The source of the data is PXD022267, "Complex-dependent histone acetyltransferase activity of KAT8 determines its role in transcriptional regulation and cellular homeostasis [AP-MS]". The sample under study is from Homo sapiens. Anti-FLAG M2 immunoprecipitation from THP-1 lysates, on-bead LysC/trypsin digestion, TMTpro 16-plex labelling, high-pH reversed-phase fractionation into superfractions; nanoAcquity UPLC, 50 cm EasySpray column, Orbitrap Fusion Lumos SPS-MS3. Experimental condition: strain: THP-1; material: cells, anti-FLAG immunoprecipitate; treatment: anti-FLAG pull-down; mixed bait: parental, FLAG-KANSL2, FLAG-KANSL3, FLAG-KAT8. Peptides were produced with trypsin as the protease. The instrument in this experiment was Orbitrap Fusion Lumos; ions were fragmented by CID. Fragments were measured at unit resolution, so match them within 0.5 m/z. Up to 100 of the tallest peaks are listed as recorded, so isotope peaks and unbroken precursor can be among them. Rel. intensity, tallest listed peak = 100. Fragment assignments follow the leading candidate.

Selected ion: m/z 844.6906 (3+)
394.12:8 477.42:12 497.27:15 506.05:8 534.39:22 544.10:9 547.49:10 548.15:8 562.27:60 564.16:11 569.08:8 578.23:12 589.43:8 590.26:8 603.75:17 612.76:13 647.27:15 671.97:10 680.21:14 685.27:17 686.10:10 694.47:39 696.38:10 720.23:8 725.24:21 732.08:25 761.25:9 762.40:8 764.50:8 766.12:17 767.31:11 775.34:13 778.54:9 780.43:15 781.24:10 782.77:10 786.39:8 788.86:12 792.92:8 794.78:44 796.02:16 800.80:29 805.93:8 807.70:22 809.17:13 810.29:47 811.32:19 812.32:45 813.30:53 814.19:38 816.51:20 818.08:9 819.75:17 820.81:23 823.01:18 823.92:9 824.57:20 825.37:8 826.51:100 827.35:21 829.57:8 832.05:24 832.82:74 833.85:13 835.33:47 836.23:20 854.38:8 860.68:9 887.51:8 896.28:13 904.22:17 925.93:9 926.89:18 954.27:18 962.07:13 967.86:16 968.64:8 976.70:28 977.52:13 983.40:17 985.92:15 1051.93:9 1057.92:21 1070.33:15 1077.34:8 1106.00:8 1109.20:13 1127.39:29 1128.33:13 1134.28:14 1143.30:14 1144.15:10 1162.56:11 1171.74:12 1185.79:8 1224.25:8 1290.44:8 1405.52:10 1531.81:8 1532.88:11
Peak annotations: 832.82 = b18(2+), 562.27 = y9, 810.29 = b7, 812.32 = y11, 794.78 = b17-18(2+), 1127.39 = y16, 732.08 = b15(2+), 1057.92 = b23(2+), 725.24 = y10, 811.32 = b7 13C, 983.40 = y14 or a10, 985.92 = b21(2+), 647.27 = b6, 1070.33 = y15, 1128.33 = y16 13C, 775.34 = b16(2+), 1405.52 = b14, 1290.44 = y17
Proposed sequence: [+304.2071]-GGGGGGYGSGGSSYGSGGGSYGSGGGGGGG, probability 0.90
PTMs: a TMTpro tag on the N-terminus; Theoretical neutral mass: 2531.0506 Da; Bonds covered: 11 of 29; Organism: Homo sapiens; Specificity: one end was not made by the enzyme